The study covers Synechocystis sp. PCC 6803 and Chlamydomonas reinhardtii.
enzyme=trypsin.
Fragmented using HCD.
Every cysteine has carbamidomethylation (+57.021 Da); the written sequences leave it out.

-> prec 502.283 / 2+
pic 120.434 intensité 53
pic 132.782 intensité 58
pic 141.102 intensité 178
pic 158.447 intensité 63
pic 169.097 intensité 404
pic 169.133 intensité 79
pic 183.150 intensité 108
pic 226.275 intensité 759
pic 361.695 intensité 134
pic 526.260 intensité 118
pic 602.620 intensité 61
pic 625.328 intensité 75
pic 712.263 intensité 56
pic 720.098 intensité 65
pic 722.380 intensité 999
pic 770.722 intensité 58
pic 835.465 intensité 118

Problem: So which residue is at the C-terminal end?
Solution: It is arginine (R).

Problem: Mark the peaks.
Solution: 722.380 (y6+) | 169.097 (b2+) | 141.102 (a2+) | 361.695 (y6++) | 526.260 (y4+) | 835.465 (y7+) | 625.328 (y5+)

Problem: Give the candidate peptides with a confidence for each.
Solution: APIPVSYTR
Conf.: 0.99

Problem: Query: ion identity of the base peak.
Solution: Assignment for m/z 722.380: y6+, i.e. the last 6 residues (PVSYTR), charge 1+.

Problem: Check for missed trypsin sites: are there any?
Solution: There are none.